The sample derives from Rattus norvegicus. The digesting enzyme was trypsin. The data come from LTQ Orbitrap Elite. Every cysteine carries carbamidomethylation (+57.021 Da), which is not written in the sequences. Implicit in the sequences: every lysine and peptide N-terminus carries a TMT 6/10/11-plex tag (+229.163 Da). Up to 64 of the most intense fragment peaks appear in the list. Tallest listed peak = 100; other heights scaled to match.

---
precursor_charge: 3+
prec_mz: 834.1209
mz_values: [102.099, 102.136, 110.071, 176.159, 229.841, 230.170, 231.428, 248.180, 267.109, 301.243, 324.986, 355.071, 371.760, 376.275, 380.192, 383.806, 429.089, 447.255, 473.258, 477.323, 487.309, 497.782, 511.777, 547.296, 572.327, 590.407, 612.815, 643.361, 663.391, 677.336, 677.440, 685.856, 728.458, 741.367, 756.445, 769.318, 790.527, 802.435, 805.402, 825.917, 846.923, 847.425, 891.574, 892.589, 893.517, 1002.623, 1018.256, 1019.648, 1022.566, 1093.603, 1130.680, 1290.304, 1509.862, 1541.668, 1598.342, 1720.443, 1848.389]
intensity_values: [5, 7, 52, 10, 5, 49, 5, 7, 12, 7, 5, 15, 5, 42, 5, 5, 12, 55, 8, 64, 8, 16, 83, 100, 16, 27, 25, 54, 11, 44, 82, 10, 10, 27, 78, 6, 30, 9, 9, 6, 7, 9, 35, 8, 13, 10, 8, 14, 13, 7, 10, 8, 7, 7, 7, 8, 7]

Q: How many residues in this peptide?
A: 18 residues long.

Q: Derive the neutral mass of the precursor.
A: 2499.341 Da, calculated as (m/z − 1.00728) × 3.

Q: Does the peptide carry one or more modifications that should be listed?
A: Nope.

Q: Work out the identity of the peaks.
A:
376.275,y1
477.323,y2
590.407,y3
677.440,y4
790.527,y5
891.574,y6
473.258,b2
572.327,b3
643.361,b4
756.445,b5
893.517,b6
447.255,b6(2+)
511.777,b7(2+)
547.296,b8(2+)
612.815,b9(2+)
677.336,b10(2+)
741.367,b11(2+)
805.402,b12(2+)
846.923,b13-18(2+)
267.109,int HE
380.192,int IHE
110.071,imm(H)
230.170,cleaved tag
847.425,b13-18(2+) M+1

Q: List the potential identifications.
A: DQVAIHEAMEQQTISITK, secure, 99%

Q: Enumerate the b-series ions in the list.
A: b2, b3, b4, b5, b6, b7, b8, b9, b10, b11 and b12.